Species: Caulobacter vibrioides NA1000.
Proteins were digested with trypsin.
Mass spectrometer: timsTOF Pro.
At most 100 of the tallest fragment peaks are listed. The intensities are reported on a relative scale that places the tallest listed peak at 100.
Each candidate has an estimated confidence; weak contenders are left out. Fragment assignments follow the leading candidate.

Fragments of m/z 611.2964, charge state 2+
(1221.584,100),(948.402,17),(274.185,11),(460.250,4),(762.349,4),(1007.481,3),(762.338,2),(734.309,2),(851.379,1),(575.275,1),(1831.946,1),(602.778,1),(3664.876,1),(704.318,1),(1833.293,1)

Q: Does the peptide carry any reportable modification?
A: None to report.

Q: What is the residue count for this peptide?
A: It has 10 residues.

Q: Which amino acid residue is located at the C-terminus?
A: Arginine, i.e. R.

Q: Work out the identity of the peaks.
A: 274.185 is y2+, 460.250 is y4+, 575.275 is y5+, 704.318 is y6+, 851.379 is y7+, 1007.481 is y8+, 762.338 is b6+, 948.402 is b8+, 602.778 is parent-NH3++, 1221.584 is parent+

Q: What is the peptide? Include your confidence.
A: VDRFEDADVR
How sure: 0.99

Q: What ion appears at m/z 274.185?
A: The identity of the m/z 274.185 peak is y2+: the last 2 residues (VR), charge 1+.

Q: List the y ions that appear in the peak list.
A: y2, y4, y5, y6, y7 and y8.

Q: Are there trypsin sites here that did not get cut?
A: Missed sites: 1, after R3.

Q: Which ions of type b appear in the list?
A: b6 and b8.